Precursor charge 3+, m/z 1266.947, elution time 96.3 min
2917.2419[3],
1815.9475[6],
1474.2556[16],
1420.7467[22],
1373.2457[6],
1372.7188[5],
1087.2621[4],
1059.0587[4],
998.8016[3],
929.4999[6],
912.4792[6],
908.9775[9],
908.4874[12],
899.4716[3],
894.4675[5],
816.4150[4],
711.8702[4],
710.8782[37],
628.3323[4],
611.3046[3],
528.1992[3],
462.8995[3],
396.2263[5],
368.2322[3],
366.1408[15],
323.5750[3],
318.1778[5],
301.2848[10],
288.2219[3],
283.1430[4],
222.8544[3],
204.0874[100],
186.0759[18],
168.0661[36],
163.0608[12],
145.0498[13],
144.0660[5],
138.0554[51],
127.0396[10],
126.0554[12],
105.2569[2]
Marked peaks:
318.1778 → y3
1420.7467 → y13
710.8782 → y13++
1815.9475 → y17
908.4874 → y17++
1059.0587 → y20++
628.3323 → b6
816.4150 → b8
929.4999 → b9
899.4716 → y17-H2O++
611.3046 → b6-NH3
912.4792 → b9-NH3
138.0554 → HexNAc fragment oxonium
144.0660 → HexNAc fragment oxonium
168.0661 → HexNAc-2H2O oxonium
186.0759 → HexNAc-H2O oxonium
204.0874 → HexNAc oxonium
366.1408 → HexHexNAc oxonium
528.1992 → Hex2HexNAc oxonium
1372.7188 → Y0++
1474.2556 → Y1++
283.1430 → PQG internal
396.2263 → IPQG internal
Peptide call: IADTN[Glycan:HexNAc2Hex4]ITSIPQGLPPSLTELHLDGNK
Confidence: 90%
Modifications: an N-glycan of composition HexNAc2Hex4 on N5
Formula: C160H264N34O71
Theoretical neutral mass: 3797.8093 Da
Cleavages seen: 5 of 25
Protein match: Decorin (DCN, P07585)
Location: 207-232
Protein's organism: Homo sapiens
Neutral mass: 3797.819 Da
Order not fixed by the main ion series: I1-I6, T7-S8, P10-L13, P14-D23, G24-K26

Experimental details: Taxonomy: Homo sapiens. Recorded for this sample: material: articular cartilage; clinical group: normal (Collins grade 0-1); treatment: no treatment; time: 21 days culture; medium: low-glucose phenol red-free DMEM. The digesting enzyme was trypsin. Spectra were recorded on Q Exactive HF-X using HCD fragmentation.